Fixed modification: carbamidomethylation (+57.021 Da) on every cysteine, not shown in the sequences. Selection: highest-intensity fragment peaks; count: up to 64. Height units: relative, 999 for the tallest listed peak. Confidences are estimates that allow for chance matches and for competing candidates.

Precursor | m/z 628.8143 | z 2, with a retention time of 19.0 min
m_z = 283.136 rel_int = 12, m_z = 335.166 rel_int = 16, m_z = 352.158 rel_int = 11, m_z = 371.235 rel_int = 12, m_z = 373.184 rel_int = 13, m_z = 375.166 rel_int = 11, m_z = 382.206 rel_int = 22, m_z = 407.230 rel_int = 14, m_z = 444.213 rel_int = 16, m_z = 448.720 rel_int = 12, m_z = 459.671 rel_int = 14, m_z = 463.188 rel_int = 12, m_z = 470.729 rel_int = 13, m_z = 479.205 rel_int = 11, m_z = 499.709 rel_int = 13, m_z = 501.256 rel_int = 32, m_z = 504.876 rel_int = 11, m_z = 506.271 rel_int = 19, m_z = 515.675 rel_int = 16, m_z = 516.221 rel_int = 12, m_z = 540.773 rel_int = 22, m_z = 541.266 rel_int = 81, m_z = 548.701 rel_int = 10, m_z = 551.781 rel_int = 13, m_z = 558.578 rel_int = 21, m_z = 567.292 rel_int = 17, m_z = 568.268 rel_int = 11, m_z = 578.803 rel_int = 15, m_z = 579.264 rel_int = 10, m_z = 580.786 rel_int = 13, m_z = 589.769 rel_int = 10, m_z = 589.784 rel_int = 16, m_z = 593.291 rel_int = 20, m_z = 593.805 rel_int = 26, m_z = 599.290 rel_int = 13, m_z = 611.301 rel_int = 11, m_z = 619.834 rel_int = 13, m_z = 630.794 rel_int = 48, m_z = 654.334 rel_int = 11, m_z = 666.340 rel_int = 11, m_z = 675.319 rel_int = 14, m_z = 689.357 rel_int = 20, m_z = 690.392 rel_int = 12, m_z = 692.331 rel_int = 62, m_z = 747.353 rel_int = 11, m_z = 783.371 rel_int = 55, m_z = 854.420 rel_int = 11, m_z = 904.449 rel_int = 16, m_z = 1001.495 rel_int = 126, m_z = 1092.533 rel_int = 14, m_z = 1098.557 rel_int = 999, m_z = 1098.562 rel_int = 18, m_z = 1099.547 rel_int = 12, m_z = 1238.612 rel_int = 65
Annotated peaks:
407.230,y(3)
689.357,y(6)
904.449,y(8)
1001.495,y(9)
501.256,y(9)++
1098.557,y(10)
593.291,y(11)++
568.268,b(6)
444.213,y(8)-NH3++
540.773,y(10)-H2O++
541.266,y(10)-NH3++
335.166,b(4)-H2O
283.136,int PAN
375.166,int NPY
ID: ASPPNTPANPYK 0.99
Elemental formula: C56H85N15O18 | Precursor error: -4.5 ppm | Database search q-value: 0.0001 | Protein's organism: Caulobacter vibrioides

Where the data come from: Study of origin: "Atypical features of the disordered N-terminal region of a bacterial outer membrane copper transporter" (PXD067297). The sample originates from Caulobacter vibrioides NA1000. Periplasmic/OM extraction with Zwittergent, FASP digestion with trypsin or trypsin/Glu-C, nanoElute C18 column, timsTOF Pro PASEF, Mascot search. Recorded for this sample: strain: NA1000; medium: PYE. Cleavage enzyme: trypsin. The mass spectrometer was timsTOF Pro.